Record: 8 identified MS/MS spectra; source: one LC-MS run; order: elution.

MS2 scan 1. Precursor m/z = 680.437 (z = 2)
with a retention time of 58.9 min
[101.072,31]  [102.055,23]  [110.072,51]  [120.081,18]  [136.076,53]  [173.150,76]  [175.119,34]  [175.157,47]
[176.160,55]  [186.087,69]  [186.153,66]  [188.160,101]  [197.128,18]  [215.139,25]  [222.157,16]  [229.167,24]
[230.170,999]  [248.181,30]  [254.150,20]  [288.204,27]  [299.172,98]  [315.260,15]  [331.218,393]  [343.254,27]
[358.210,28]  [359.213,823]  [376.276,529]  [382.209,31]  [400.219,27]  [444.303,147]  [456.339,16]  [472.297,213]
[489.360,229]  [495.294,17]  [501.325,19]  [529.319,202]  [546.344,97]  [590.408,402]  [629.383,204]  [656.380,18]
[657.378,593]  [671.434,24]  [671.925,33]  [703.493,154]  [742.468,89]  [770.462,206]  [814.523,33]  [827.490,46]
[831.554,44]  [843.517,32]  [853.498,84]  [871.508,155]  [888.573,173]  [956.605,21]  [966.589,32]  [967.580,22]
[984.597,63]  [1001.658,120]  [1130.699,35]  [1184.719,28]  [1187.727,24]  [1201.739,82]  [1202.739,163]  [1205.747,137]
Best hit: (tmt)-EIGQITLK(tmt)
Estimated confidence: confident, 99%
Runners-up: n/a
Formula: C56[13C]8H112N12[15N]2O17
Matched intensity: 82%
Cleavages seen: 7 of 7
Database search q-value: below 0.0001
Protein: SH3 and cysteine-rich domain-containing protein 3 (Stac3, Q8BZ71)
Annotation:
[101.072,31] [Q immonium]  [102.055,23] [E immonium]  [110.072,51] [?]  [120.081,18] [?]  [136.076,53] [?]  [173.150,76] [?]  [175.119,34] [?]  [175.157,47] [?]
[176.160,55] [?]  [186.087,69] [int GQ]  [186.153,66] [?]  [188.160,101] [?]  [197.128,18] [int IT-H2O]  [215.139,25] [int IT]  [222.157,16] [?]  [229.167,24] [?]
[230.170,999] [whole tag]  [248.181,30] [?]  [254.150,20] [?]  [288.204,27] [?]  [299.172,98] [int IGQ]  [315.260,15] [?]  [331.218,393] [a1]  [343.254,27] [?]
[358.210,28] [?]  [359.213,823] [b1]  [376.276,529] [y1]  [382.209,31] [?]  [400.219,27] [int GQIT]  [444.303,147] [a2]  [456.339,16] [?]  [472.297,213] [b2]
[489.360,229] [y2]  [495.294,17] [?]  [501.325,19] [?]  [529.319,202] [b3]  [546.344,97] [?]  [590.408,402] [y3]  [629.383,204] [a4]  [656.380,18] [?]
[657.378,593] [b4]  [671.434,24] [parent-H2O++]  [671.925,33] [parent-NH3++]  [703.493,154] [y4]  [742.468,89] [a5]  [770.462,206] [b5]  [814.523,33] [y5-NH3]  [827.490,46] [?]
[831.554,44] [y5]  [843.517,32] [a6]  [853.498,84] [b6-H2O]  [871.508,155] [b6]  [888.573,173] [y6]  [956.605,21] [a7]  [966.589,32] [b7-H2O]  [967.580,22] [?]
[984.597,63] [b7]  [1001.658,120] [y7]  [1130.699,35] [?]  [1184.719,28] [?]  [1187.727,24] [?]  [1201.739,82] [?]  [1202.739,163] [?]  [1205.747,137] [?]

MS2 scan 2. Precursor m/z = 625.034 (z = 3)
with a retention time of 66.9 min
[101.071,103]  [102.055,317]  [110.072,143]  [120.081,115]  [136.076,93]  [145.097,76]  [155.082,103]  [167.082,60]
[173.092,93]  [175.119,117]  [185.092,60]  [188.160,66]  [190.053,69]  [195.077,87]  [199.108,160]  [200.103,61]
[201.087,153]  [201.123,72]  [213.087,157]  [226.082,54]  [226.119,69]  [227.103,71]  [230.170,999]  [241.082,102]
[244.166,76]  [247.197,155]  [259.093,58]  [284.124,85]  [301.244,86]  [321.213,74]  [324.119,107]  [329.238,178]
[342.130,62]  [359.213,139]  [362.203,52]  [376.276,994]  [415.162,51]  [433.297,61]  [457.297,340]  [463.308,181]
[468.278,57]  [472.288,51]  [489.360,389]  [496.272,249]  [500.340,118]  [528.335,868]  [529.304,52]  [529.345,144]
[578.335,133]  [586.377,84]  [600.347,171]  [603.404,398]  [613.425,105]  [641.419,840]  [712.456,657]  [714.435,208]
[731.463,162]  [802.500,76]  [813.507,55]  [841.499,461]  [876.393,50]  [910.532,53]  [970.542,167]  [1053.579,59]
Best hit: (tmt)-VQALAEETAQNLK(tmt)
Estimated confidence: confident, 99%
Runners-up: n/a
Formula: C76[13C]8H143N19[15N]2O26
Matched intensity: 71%
Cleavages seen: 12 of 12
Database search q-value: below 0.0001
Protein: Exocyst complex component 8 (Exoc8, Q6PGF7)
Annotation:
[101.071,103] [Q immonium]  [102.055,317] [E immonium]  [110.072,143] [?]  [120.081,115] [?]  [136.076,93] [?]  [145.097,76] [int TA-CO]  [155.082,103] [int TA-H2O]  [167.082,60] [?]
[173.092,93] [int TA]  [175.119,117] [?]  [185.092,60] [?]  [188.160,66] [?]  [190.053,69] [?]  [195.077,87] [?]  [199.108,160] [?]  [200.103,61] [int QA]
[201.087,153] [int AE]  [201.123,72] [?]  [213.087,157] [?]  [226.082,54] [?]  [226.119,69] [?]  [227.103,71] [?]  [230.170,999] [whole tag]  [241.082,102] [int EE-H2O]
[244.166,76] [?]  [247.197,155] [?]  [259.093,58] [int EE]  [284.124,85] [?]  [301.244,86] [a1]  [321.213,74] [?]  [324.119,107] [?]  [329.238,178] [b1]
[342.130,62] [?]  [359.213,139] [?]  [362.203,52] [?]  [376.276,994] [y1]  [415.162,51] [?]  [433.297,61] [?]  [457.297,340] [b2]  [463.308,181] [?]
[468.278,57] [?]  [472.288,51] [?]  [489.360,389] [y2]  [496.272,249] [?]  [500.340,118] [a3]  [528.335,868] [b3]  [529.304,52] [?]  [529.345,144] [?]
[578.335,133] [?]  [586.377,84] [y3-NH3]  [600.347,171] [?]  [603.404,398] [y3]  [613.425,105] [a4]  [641.419,840] [b4]  [712.456,657] [b5]  [714.435,208] [y4-NH3]
[731.463,162] [y4]  [802.500,76] [y5]  [813.507,55] [a6]  [841.499,461] [b6]  [876.393,50] [?]  [910.532,53] [?]  [970.542,167] [b7]  [1053.579,59] [b8-H2O]

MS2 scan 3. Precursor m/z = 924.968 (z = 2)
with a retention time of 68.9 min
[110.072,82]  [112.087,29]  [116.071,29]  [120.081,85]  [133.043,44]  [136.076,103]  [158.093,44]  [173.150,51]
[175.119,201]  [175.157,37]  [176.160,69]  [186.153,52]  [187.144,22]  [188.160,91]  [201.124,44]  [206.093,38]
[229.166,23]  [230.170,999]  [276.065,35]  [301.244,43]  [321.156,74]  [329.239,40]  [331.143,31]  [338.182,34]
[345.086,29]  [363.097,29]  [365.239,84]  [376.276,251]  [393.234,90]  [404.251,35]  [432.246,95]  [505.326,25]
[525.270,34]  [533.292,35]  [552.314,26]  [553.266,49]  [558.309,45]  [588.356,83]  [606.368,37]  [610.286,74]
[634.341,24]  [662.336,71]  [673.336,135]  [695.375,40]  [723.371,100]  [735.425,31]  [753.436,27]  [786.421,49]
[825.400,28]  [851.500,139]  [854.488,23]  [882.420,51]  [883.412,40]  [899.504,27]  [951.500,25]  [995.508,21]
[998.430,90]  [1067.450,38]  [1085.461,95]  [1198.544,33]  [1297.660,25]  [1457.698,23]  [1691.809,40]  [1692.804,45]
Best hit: (tmt)-YC(cam)GLC(cam)DSIVTIYR
Estimated confidence: confident, 99%
Runners-up: n/a
Formula: C78[13C]4H130N19[15N]O24S2
Matched intensity: 55%
Cleavages seen: 10 of 12
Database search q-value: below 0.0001
Protein: Mitochondrial carrier homolog 2 (Mtch2, Q791V5)
Annotation:
[110.072,82] [?]  [112.087,29] [R-NH3 immonium]  [116.071,29] [?]  [120.081,85] [?]  [133.043,44] [C(cam) immonium]  [136.076,103] [Y immonium]  [158.093,44] [y1-NH3]  [173.150,51] [?]
[175.119,201] [y1]  [175.157,37] [?]  [176.160,69] [?]  [186.153,52] [?]  [187.144,22] [?]  [188.160,91] [?]  [201.124,44] [?]  [206.093,38] [?]
[229.166,23] [?]  [230.170,999] [whole tag]  [276.065,35] [?]  [301.244,43] [?]  [321.156,74] [y2-NH3]  [329.239,40] [?]  [331.143,31] [int C(cam)GL]  [338.182,34] [y2]
[345.086,29] [int C(cam)DS-H2O]  [363.097,29] [int C(cam)DS]  [365.239,84] [a1]  [376.276,251] [?]  [393.234,90] [b1]  [404.251,35] [?]  [432.246,95] [?]  [505.326,25] [?]
[525.270,34] [a2]  [533.292,35] [?]  [552.314,26] [y4]  [553.266,49] [b2]  [558.309,45] [?]  [588.356,83] [?]  [606.368,37] [?]  [610.286,74] [b3]
[634.341,24] [?]  [662.336,71] [?]  [673.336,135] [?]  [695.375,40] [a4]  [723.371,100] [b4]  [735.425,31] [?]  [753.436,27] [?]  [786.421,49] [?]
[825.400,28] [?]  [851.500,139] [y7]  [854.488,23] [?]  [882.420,51] [?]  [883.412,40] [?]  [899.504,27] [?]  [951.500,25] [?]  [995.508,21] [?]
[998.430,90] [b6]  [1067.450,38] [b7-H2O]  [1085.461,95] [b7]  [1198.544,33] [b8]  [1297.660,25] [?]  [1457.698,23] [?]  [1691.809,40] [?]  [1692.804,45] [?]

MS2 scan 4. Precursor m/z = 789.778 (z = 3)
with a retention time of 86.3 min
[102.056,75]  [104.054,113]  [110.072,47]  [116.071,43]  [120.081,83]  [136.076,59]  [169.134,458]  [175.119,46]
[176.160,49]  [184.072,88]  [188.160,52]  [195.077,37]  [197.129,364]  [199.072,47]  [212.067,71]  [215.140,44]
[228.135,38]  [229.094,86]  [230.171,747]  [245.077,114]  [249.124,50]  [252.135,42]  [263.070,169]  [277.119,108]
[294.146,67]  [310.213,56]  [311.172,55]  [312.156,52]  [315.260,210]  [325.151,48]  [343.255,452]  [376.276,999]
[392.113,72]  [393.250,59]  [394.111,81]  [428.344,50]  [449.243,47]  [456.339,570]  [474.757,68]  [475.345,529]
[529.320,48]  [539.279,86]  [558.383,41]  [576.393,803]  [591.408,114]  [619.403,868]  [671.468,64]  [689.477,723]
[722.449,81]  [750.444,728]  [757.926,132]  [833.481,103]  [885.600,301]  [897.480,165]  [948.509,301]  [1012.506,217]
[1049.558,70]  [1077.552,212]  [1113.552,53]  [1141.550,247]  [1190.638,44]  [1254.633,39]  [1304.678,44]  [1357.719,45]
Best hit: (tmt)-ILYMM(ox)DEINNPVLTVK(tmt)
Estimated confidence: confident, 99%
Runners-up: n/a
Formula: C101[13C]8H181N21[15N]2O30S2
Matched intensity: 88%
Cleavages seen: 13 of 15
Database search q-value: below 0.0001
Annotation:
[102.056,75] [E immonium]  [104.054,113] [M immonium]  [110.072,47] [?]  [116.071,43] [?]  [120.081,83] [?]  [136.076,59] [Y immonium]  [169.134,458] [int PV-CO]  [175.119,46] [?]
[176.160,49] [?]  [184.072,88] [?]  [188.160,52] [?]  [195.077,37] [?]  [197.129,364] [int PV]  [199.072,47] [?]  [212.067,71] [?]  [215.140,44] [int LT]
[228.135,38] [int IN]  [229.094,86] [int NN]  [230.171,747] [whole tag]  [245.077,114] [int DE]  [249.124,50] [?]  [252.135,42] [?]  [263.070,169] [int M(ox)D]  [277.119,108] [?]
[294.146,67] [?]  [310.213,56] [int PVL]  [311.172,55] [int NPV]  [312.156,52] [?]  [315.260,210] [a1]  [325.151,48] [?]  [343.255,452] [b1]  [376.276,999] [y1]
[392.113,72] [int M(ox)DE]  [393.250,59] [?]  [394.111,81] [int MM(ox)D]  [428.344,50] [a2]  [449.243,47] [?]  [456.339,570] [b2]  [474.757,68] [?]  [475.345,529] [y2]
[529.320,48] [?]  [539.279,86] [?]  [558.383,41] [y3-H2O]  [576.393,803] [y3]  [591.408,114] [a3]  [619.403,868] [b3]  [671.468,64] [y4-H2O]  [689.477,723] [y4]
[722.449,81] [a4]  [750.444,728] [b4]  [757.926,132] [?]  [833.481,103] [b5-CH4SO]  [885.600,301] [y6]  [897.480,165] [b5]  [948.509,301] [b6-CH4SO]  [1012.506,217] [b6]
[1049.558,70] [?]  [1077.552,212] [b7-CH4SO]  [1113.552,53] [a7]  [1141.550,247] [b7]  [1190.638,44] [b8-CH4SO]  [1254.633,39] [b8]  [1304.678,44] [b9-CH4SO]  [1357.719,45] [?]

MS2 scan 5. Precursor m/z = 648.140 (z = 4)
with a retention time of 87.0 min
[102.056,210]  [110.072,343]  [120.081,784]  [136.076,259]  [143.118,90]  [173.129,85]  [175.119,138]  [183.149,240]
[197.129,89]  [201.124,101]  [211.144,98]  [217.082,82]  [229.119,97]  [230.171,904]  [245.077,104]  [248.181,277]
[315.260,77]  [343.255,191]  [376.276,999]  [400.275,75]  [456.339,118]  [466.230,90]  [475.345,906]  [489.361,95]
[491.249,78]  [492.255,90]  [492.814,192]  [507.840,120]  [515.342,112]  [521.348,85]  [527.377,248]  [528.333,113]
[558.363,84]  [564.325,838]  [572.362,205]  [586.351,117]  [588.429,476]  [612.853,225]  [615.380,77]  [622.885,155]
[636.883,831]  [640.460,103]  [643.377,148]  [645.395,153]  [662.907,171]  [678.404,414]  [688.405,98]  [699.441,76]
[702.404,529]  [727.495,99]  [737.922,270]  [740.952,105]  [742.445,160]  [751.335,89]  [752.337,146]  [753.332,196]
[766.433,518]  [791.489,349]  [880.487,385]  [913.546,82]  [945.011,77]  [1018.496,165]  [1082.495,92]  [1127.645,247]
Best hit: (tmt)-VK(tmt)NLTEEMAGLDEIIVK(tmt)
Estimated confidence: probable, 90%
Runners-up: n/a
Formula: C107[13C]12H204N23[15N]3O34S
Matched intensity: 42%
Cleavages seen: 11 of 16
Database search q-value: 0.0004
Protein: Myosin-7 (Myh7, Q91Z83)
Annotation:
[102.056,210] [E immonium]  [110.072,343] [?]  [120.081,784] [?]  [136.076,259] [?]  [143.118,90] [?]  [173.129,85] [?]  [175.119,138] [?]  [183.149,240] [?]
[197.129,89] [?]  [201.124,101] [?]  [211.144,98] [?]  [217.082,82] [?]  [229.119,97] [?]  [230.171,904] [whole tag]  [245.077,104] [?]  [248.181,277] [?]
[315.260,77] [?]  [343.255,191] [?]  [376.276,999] [y1]  [400.275,75] [?]  [456.339,118] [?]  [466.230,90] [?]  [475.345,906] [y2]  [489.361,95] [?]
[491.249,78] [?]  [492.255,90] [?]  [492.814,192] [?]  [507.840,120] [b5++]  [515.342,112] [?]  [521.348,85] [?]  [527.377,248] [?]  [528.333,113] [?]
[558.363,84] [?]  [564.325,838] [?]  [572.362,205] [b6++]  [586.351,117] [?]  [588.429,476] [y3]  [612.853,225] [?]  [615.380,77] [?]  [622.885,155] [?]
[636.883,831] [b7++]  [640.460,103] [?]  [643.377,148] [?]  [645.395,153] [?]  [662.907,171] [?]  [678.404,414] [?]  [688.405,98] [?]  [699.441,76] [?]
[702.404,529] [b8++]  [727.495,99] [?]  [737.922,270] [b9++]  [740.952,105] [?]  [742.445,160] [?]  [751.335,89] [?]  [752.337,146] [?]  [753.332,196] [?]
[766.433,518] [b10++]  [791.489,349] [?]  [880.487,385] [b12++]  [913.546,82] [?]  [945.011,77] [b13++]  [1018.496,165] [?]  [1082.495,92] [?]  [1127.645,247] [?]

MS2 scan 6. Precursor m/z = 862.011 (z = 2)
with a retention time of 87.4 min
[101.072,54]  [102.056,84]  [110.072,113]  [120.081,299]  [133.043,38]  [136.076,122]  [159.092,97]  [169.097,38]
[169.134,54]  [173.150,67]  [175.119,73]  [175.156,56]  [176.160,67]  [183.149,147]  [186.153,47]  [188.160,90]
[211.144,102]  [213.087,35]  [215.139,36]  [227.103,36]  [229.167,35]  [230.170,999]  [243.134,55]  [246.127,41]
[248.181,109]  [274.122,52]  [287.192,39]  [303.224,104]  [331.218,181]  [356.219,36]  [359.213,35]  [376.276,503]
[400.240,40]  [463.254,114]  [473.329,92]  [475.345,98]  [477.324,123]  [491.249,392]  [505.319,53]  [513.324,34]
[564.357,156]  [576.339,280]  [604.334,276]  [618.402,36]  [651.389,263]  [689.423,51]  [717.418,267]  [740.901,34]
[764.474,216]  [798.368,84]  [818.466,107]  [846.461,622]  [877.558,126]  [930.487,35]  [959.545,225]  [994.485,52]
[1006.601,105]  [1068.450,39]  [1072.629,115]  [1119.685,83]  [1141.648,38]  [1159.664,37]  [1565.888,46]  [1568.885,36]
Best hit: (tmt)-TC(cam)ILEILSSTK(tmt)
Estimated confidence: confident, 99%
Runners-up: n/a
Formula: C70[13C]8H137N15[15N]2O23S
Matched intensity: 70%
Cleavages seen: 10 of 10
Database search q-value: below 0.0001
Protein: Titin (Ttn, A2ASS6)
Annotation:
[101.072,54] [?]  [102.056,84] [E immonium]  [110.072,113] [?]  [120.081,299] [?]  [133.043,38] [C(cam) immonium]  [136.076,122] [?]  [159.092,97] [?]  [169.097,38] [?]
[169.134,54] [?]  [173.150,67] [?]  [175.119,73] [?]  [175.156,56] [?]  [176.160,67] [?]  [183.149,147] [?]  [186.153,47] [?]  [188.160,90] [?]
[211.144,102] [?]  [213.087,35] [?]  [215.139,36] [int LE-CO]  [227.103,36] [?]  [229.167,35] [?]  [230.170,999] [whole tag]  [243.134,55] [int LE]  [246.127,41] [int C(cam)I-CO]
[248.181,109] [?]  [274.122,52] [int C(cam)I]  [287.192,39] [?]  [303.224,104] [a1]  [331.218,181] [b1]  [356.219,36] [int ILE]  [359.213,35] [?]  [376.276,503] [y1]
[400.240,40] [?]  [463.254,114] [a2]  [473.329,92] [?]  [475.345,98] [?]  [477.324,123] [y2]  [491.249,392] [b2]  [505.319,53] [?]  [513.324,34] [?]
[564.357,156] [y3]  [576.339,280] [a3]  [604.334,276] [b3]  [618.402,36] [?]  [651.389,263] [y4]  [689.423,51] [a4]  [717.418,267] [b4]  [740.901,34] [?]
[764.474,216] [y5]  [798.368,84] [?]  [818.466,107] [a5]  [846.461,622] [b5]  [877.558,126] [y6]  [930.487,35] [?]  [959.545,225] [b6]  [994.485,52] [?]
[1006.601,105] [y7]  [1068.450,39] [?]  [1072.629,115] [b7]  [1119.685,83] [y8]  [1141.648,38] [b8-H2O]  [1159.664,37] [b8]  [1565.888,46] [?]  [1568.885,36] [?]

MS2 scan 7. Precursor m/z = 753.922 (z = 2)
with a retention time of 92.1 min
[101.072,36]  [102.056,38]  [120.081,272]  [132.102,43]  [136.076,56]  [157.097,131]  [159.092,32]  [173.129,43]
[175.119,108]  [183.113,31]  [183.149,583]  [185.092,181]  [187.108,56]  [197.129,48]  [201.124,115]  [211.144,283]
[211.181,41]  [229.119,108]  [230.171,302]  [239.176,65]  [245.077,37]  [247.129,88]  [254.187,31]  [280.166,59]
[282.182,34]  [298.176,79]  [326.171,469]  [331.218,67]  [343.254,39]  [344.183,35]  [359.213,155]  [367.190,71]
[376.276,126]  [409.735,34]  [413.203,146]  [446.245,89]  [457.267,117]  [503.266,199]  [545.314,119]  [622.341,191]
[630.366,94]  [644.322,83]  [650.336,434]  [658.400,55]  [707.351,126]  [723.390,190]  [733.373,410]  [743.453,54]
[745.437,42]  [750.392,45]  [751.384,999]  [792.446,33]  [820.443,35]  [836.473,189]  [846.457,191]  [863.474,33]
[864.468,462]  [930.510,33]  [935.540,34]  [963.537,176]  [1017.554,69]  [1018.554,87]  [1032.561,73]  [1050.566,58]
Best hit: (tmt)-ESGFTIVSPLDI
Estimated confidence: confident, 99%
Runners-up: n/a
Formula: C66[13C]4H112N13[15N]O22
Matched intensity: 78%
Cleavages seen: 10 of 11
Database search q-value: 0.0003
Protein: TBC1 domain family member 5 (Tbc1d5, Q80XQ2)
Annotation:
[101.072,36] [?]  [102.056,38] [E immonium]  [120.081,272] [F immonium]  [132.102,43] [y1]  [136.076,56] [?]  [157.097,131] [int SP-CO]  [159.092,32] [?]  [173.129,43] [?]
[175.119,108] [?]  [183.113,31] [?]  [183.149,583] [int PL-CO]  [185.092,181] [int SP]  [187.108,56] [int VS]  [197.129,48] [?]  [201.124,115] [?]  [211.144,283] [int PL]
[211.181,41] [?]  [229.119,108] [y2-H2O]  [230.171,302] [whole tag]  [239.176,65] [?]  [245.077,37] [?]  [247.129,88] [y2]  [254.187,31] [?]  [280.166,59] [int SPL-H2O]
[282.182,34] [?]  [298.176,79] [int SPL]  [326.171,469] [int PLD]  [331.218,67] [a1]  [343.254,39] [?]  [344.183,35] [?]  [359.213,155] [b1]  [367.190,71] [?]
[376.276,126] [?]  [409.735,34] [?]  [413.203,146] [int SPLD]  [446.245,89] [b2]  [457.267,117] [y4]  [503.266,199] [b3]  [545.314,119] [?]  [622.341,191] [a4]
[630.366,94] [?]  [644.322,83] [?]  [650.336,434] [b4]  [658.400,55] [?]  [707.351,126] [?]  [723.390,190] [a5]  [733.373,410] [b5-H2O]  [743.453,54] [?]
[745.437,42] [?]  [750.392,45] [?]  [751.384,999] [b5]  [792.446,33] [?]  [820.443,35] [?]  [836.473,189] [a6]  [846.457,191] [b6-H2O]  [863.474,33] [?]
[864.468,462] [b6]  [930.510,33] [?]  [935.540,34] [a7]  [963.537,176] [b7]  [1017.554,69] [?]  [1018.554,87] [?]  [1032.561,73] [b8-H2O]  [1050.566,58] [b8]

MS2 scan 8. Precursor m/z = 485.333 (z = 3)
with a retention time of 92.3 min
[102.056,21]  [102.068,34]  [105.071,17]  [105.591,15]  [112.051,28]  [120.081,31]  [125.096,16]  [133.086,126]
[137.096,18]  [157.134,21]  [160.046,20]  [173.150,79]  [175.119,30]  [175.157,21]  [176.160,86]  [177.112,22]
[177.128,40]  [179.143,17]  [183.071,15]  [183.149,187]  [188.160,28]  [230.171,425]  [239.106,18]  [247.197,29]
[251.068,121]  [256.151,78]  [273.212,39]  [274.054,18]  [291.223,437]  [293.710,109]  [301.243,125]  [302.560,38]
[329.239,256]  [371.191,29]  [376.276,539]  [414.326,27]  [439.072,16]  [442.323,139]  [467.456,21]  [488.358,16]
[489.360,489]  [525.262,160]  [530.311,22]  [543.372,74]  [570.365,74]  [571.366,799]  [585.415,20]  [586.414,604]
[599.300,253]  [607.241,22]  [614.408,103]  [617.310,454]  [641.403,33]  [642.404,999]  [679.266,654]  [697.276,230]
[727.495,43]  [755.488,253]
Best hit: (tmt)-VLEALLPLK(tmt)
Estimated confidence: confident, 99%
Runners-up: n/a
Formula: C64[13C]8H126N12[15N]2O16
Matched intensity: 58%
Cleavages seen: 8 of 8
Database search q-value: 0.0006
Protein: Fatty acid synthase (Fasn, P19096)
Annotation:
[102.056,21] [E immonium]  [102.068,34] [?]  [105.071,17] [?]  [105.591,15] [?]  [112.051,28] [?]  [120.081,31] [?]  [125.096,16] [?]  [133.086,126] [?]
[137.096,18] [?]  [157.134,21] [?]  [160.046,20] [?]  [173.150,79] [?]  [175.119,30] [?]  [175.157,21] [?]  [176.160,86] [?]  [177.112,22] [?]
[177.128,40] [?]  [179.143,17] [?]  [183.071,15] [?]  [183.149,187] [?]  [188.160,28] [?]  [230.171,425] [whole tag]  [239.106,18] [?]  [247.197,29] [?]
[251.068,121] [?]  [256.151,78] [?]  [273.212,39] [?]  [274.054,18] [?]  [291.223,437] [?]  [293.710,109] [y3++]  [301.243,125] [a1]  [302.560,38] [?]
[329.239,256] [b1]  [371.191,29] [?]  [376.276,539] [y1]  [414.326,27] [a2]  [439.072,16] [?]  [442.323,139] [b2]  [467.456,21] [?]  [488.358,16] [?]
[489.360,489] [y2]  [525.262,160] [?]  [530.311,22] [?]  [543.372,74] [a3]  [570.365,74] [?]  [571.366,799] [b3]  [585.415,20] [?]  [586.414,604] [y3]
[599.300,253] [?]  [607.241,22] [?]  [614.408,103] [a4]  [617.310,454] [?]  [641.403,33] [?]  [642.404,999] [b4]  [679.266,654] [?]  [697.276,230] [?]
[727.495,43] [parent++]  [755.488,253] [b5]

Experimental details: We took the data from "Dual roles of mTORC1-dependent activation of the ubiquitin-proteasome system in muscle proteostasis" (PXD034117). The sample under study is from Mus musculus. Sample conditions: material: skeletal muscle. Proteins were cut into peptides with trypsin. Spectrometer: Q Exactive HF.